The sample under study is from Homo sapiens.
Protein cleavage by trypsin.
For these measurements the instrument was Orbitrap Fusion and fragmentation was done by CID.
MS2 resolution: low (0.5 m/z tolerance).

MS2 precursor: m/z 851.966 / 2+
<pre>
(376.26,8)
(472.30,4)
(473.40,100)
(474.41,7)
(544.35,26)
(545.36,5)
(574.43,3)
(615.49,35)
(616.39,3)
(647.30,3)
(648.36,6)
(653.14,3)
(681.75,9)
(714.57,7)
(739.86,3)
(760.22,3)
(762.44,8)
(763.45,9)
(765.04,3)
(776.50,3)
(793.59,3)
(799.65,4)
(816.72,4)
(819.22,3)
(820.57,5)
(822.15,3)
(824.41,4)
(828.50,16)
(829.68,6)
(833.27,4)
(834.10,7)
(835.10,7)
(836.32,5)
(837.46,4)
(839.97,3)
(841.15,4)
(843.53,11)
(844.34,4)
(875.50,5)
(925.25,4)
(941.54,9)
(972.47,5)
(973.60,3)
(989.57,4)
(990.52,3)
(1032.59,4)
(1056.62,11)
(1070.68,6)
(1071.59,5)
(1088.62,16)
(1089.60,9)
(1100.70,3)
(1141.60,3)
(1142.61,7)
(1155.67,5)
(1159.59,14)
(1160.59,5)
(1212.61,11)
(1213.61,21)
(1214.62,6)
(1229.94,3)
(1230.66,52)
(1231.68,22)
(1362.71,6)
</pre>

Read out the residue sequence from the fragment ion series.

The 2+ precursor ion, m/z 851.966, has neutral mass 1701.917 Da.

y ions read from the C-terminal end; the starting point is water plus a proton (19.018):
y1 376.26: +357.24 = K(+229.16)
y2 473.40: +97.14 = P
y3 544.35: +70.95 = A
y4 615.49: +71.14 = A
y5 714.57: +99.08 = V
y6 828.50: +113.93 = N
y7 941.54: +113.04 = L/I
y8 1056.62: +115.08 = D
y9 1155.67: +99.05 = V
Spacing between the final y ion and MH+: 547.25 = a gap of unknown composition

Here is the b series, read from the N-terminus and starting from a proton (1.007):
b? 647.30: +646.29 = a gap of unknown composition
b? 762.44: +115.14 = D
b? 875.50: +113.06 = L/I
b? 989.57: +114.07 = N
b? 1088.62: +99.05 = V
b? 1159.59: +70.97 = A
b? 1230.66: +71.07 = A
End of the b ladder to MH+ - H2O: 454.25 = maybe K(+229.16) + P; order not shown

The steps fix (547.25 Da)VDLNVAAPK(+229.16), where a mass stands for residues that they leave open. Read L as L or I.

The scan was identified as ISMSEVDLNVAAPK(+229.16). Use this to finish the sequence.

547.25: ISMSE, 547.231 by calculation
The whole peptide comes to 1701.917 Da, against 1701.917 measured.

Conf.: 0.99
Peak identities:
  376.26 y1
  473.40 y2
  474.41 y2 iso1
  544.35 y3
  545.36 y3 iso1
  615.49 y4
  616.39 y4 iso1
  647.30 b6
  714.57 y5
  762.44 b7
  828.50 y6
  829.68 y6 iso1
  875.50 b8
  941.54 y7
  972.47 b9-NH3
  973.60 b9-NH3 iso1
  989.57 b9
  990.52 b9 iso1
  1056.62 y8
  1070.68 b10-H2O
  1088.62 b10
  1089.60 b10 iso1
  1141.60 b11-H2O
  1142.61 b11-NH3
  1155.67 y9
  1159.59 b11
  1160.59 b11 iso1
  1212.61 b12-H2O
  1213.61 b12-NH3
  1214.62 b12-NH3 iso1
  1230.66 b12
  1231.68 b12 iso1